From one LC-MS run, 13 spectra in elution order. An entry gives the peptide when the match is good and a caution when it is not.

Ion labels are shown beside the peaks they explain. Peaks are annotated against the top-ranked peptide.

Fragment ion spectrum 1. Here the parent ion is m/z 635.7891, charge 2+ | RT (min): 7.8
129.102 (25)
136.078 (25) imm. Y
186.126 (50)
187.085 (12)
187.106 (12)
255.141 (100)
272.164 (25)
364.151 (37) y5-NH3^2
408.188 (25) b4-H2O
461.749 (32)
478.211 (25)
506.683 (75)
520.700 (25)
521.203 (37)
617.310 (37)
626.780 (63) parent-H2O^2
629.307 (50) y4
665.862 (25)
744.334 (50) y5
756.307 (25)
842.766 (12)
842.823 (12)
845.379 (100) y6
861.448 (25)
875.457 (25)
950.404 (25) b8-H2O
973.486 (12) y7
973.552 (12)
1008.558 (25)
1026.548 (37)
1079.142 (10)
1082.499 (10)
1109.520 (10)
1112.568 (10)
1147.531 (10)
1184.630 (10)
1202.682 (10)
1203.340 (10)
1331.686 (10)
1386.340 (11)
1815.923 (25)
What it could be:
- [-17.0265]-QEGKTDYYQR (prob. 90%)

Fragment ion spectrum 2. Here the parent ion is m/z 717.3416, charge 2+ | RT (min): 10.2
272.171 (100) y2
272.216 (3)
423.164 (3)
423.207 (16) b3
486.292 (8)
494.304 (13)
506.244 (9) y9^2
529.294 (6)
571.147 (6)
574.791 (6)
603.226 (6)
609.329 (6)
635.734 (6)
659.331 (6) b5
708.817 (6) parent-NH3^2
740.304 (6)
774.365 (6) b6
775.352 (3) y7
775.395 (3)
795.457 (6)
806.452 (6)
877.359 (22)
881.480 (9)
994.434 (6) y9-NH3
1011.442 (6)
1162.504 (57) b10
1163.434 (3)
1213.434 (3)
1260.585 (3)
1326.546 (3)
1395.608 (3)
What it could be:
- VWHHVDMAADPR (prob. 90%)

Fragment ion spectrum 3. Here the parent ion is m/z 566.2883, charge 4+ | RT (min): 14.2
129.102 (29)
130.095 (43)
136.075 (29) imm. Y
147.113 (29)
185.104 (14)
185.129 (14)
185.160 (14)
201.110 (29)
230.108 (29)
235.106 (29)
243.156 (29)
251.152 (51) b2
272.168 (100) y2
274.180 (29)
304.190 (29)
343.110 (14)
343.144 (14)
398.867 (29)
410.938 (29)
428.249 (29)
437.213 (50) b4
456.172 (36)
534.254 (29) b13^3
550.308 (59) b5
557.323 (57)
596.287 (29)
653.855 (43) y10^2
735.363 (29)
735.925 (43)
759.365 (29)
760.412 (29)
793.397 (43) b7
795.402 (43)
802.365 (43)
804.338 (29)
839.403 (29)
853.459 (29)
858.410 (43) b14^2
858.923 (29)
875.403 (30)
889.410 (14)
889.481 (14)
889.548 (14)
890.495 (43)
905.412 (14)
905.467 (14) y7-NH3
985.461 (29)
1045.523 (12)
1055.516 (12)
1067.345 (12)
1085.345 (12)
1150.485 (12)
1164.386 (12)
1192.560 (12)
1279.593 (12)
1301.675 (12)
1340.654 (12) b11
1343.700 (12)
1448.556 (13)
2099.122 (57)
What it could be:
- IHGEINEYQQKYPDFKPR (prob. 99%)

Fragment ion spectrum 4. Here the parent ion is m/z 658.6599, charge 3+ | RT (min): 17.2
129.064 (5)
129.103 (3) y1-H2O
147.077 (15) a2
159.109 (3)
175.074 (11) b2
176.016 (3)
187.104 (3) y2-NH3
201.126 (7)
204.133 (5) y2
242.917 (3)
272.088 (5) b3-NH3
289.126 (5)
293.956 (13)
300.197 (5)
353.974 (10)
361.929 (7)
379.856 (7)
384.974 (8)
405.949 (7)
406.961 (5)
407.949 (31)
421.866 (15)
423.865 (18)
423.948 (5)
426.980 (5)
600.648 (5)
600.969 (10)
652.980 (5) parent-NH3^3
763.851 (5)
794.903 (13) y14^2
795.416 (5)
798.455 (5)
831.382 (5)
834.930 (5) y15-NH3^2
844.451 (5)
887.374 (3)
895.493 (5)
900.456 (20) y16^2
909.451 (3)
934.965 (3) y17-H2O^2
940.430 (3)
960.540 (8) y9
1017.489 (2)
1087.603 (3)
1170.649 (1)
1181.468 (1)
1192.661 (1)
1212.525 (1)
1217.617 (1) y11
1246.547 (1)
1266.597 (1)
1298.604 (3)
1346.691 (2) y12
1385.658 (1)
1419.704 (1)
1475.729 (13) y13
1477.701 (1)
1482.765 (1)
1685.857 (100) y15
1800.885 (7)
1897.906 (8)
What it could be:
- SSNPLEEQEKDETVLAGK (prob. 90%)

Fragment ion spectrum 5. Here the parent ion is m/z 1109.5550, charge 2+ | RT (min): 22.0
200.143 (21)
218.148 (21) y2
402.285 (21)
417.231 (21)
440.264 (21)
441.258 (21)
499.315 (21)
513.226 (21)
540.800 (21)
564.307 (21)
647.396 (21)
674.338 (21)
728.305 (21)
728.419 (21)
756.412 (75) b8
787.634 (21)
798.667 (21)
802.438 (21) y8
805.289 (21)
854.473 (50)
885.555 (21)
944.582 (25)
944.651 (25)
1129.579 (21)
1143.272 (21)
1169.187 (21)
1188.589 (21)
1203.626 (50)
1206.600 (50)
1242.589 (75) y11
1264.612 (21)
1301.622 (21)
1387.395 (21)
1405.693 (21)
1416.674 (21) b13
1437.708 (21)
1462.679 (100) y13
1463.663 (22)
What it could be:
- VAQTVSGLGYNYYTASPEVAK (prob. 60%)

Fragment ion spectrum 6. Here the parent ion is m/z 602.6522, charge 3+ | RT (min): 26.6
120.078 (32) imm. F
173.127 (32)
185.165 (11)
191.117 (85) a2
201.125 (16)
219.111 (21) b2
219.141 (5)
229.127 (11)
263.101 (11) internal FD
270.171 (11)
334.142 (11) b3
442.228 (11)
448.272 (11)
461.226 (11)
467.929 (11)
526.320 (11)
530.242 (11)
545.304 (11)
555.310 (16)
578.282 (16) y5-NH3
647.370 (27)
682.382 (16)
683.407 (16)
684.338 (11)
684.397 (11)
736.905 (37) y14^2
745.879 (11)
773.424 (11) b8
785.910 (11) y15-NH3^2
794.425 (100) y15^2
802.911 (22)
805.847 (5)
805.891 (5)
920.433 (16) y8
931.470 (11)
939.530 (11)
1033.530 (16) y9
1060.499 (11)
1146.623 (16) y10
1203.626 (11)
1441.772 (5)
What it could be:
- AFDGGIVIITHSAEFTK (prob. 90%)

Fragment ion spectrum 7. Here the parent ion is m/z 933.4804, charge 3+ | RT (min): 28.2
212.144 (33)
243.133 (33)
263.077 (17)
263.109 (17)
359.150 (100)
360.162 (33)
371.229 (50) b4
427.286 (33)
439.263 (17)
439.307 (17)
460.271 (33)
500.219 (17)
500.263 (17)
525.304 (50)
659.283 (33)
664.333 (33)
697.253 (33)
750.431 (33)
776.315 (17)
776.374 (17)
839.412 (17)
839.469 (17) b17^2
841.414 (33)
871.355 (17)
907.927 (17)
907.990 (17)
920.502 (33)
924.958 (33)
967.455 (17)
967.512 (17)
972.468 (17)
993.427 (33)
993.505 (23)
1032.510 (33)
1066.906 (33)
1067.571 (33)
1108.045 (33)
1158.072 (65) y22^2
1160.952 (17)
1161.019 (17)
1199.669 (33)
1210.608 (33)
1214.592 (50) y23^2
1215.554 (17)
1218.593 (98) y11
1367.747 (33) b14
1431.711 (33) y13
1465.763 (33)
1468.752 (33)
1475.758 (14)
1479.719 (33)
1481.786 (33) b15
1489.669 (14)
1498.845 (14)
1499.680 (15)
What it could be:
- GSLIITASMSGHIVNVPQMQAPYNAAK (prob. 60%)

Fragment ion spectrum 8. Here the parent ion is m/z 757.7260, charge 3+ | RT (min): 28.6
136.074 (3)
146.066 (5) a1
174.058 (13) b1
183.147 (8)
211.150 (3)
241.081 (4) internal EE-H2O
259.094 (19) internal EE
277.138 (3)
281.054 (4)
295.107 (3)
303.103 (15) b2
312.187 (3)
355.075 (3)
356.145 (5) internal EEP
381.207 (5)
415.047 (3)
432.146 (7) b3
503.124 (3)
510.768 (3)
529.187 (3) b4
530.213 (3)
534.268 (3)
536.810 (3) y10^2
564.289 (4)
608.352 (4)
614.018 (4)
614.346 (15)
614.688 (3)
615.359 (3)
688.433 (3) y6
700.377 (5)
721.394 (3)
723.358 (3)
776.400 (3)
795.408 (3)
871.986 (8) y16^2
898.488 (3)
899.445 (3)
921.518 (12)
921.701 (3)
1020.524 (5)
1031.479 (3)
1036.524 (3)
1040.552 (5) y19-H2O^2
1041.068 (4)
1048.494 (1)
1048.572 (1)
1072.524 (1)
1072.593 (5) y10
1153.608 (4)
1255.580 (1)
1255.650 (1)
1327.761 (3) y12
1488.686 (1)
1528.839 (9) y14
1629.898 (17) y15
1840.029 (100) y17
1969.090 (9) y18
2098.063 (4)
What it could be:
- [+42.0106]-MEEPLTSNVRPATDSVLTIR (prob. 90%)

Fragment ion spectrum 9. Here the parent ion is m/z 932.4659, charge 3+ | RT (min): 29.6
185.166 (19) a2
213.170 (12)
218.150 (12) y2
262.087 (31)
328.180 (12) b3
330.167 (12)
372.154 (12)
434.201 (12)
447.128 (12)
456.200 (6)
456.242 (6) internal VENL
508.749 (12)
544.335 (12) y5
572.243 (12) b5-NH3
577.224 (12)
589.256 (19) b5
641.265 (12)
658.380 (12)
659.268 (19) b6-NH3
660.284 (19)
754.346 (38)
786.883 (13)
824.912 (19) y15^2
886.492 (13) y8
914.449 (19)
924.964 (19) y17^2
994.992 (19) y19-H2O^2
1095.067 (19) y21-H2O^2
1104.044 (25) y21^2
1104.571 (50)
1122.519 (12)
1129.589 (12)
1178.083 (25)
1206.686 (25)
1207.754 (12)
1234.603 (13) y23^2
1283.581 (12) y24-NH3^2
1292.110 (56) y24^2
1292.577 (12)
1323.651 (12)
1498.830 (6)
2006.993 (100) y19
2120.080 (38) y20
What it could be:
- VLDNM[+15.9949]SIGTSLFDEDGAKNVENLVAK (prob. 90%)

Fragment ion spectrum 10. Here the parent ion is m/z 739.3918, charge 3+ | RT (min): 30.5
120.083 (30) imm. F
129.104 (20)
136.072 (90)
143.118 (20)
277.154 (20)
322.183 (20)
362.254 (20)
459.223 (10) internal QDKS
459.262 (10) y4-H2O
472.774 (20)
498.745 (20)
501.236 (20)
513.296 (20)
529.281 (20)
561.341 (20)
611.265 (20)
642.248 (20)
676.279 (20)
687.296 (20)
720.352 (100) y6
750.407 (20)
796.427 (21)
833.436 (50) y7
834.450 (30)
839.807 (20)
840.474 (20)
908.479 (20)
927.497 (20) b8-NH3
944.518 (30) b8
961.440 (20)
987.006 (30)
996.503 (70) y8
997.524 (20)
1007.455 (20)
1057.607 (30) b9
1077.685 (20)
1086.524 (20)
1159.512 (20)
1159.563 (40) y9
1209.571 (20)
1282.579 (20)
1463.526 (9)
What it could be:
- DKLNFVLNLYYLDQDKSK (prob. 90%)

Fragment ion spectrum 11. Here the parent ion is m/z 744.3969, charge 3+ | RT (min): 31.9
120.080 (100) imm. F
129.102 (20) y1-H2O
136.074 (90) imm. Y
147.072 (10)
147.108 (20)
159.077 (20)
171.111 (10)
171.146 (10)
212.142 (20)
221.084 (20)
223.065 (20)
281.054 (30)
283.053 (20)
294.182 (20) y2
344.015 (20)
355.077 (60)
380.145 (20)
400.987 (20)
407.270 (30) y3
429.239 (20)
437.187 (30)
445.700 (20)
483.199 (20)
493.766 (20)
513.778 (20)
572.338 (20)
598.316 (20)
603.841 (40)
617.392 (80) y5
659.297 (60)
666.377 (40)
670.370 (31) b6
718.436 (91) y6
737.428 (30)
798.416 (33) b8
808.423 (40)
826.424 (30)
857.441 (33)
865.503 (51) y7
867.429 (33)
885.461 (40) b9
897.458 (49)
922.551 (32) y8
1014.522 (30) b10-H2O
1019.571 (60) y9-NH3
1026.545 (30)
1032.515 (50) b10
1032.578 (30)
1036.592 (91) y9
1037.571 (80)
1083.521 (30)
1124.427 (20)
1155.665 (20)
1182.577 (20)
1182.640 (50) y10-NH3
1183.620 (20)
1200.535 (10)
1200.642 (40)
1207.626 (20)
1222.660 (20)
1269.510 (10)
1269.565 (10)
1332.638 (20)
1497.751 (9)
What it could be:
- ILKEEGAGSFYNGFTPILFK (prob. 90%)

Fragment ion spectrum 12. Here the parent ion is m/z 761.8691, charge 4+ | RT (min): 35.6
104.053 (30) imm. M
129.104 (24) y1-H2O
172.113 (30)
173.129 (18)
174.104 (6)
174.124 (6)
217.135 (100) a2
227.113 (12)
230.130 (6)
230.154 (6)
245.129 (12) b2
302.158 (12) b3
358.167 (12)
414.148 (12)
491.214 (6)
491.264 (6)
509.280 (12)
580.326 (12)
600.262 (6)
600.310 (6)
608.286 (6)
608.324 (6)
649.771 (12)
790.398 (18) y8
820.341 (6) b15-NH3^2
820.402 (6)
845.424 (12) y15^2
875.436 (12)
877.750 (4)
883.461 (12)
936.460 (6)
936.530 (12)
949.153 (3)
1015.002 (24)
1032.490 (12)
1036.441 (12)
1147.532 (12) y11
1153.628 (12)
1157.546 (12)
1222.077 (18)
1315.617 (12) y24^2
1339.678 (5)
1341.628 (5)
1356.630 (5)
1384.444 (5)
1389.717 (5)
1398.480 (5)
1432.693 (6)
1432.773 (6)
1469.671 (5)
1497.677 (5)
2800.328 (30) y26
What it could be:
- MIGLSTEGVESHNDWIKDIEEVATDGAK (prob. 60%)

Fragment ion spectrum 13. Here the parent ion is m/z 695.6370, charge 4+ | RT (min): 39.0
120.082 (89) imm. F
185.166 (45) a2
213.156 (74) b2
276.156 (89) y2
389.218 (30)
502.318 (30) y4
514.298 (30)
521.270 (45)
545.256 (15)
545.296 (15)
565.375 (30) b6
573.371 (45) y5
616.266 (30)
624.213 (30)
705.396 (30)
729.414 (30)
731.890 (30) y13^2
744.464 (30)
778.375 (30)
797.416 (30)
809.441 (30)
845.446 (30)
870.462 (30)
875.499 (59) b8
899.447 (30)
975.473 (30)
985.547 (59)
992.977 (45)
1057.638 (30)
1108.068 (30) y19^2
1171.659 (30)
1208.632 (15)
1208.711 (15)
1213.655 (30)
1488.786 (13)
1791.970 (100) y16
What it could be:
- LVAAPLYFISLEAYDKNQGIALLEK (prob. 90%)

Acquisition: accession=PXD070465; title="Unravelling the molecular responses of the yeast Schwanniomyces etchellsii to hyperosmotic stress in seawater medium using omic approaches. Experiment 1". Cells lysed, protein cleaned on 1D SDS-PAGE gel, trypsin digestion; nanoLC C18, 45 min gradient, TripleTOF 6600plus in SWATH mode, spectral library from gel slices. Sample conditions: organism: Schwanniomyces etchellsii; strain: CECT 11406; material: yeast cells. Protein cleavage by trypsin. Instrument of acquisition: TripleTOF 6600+.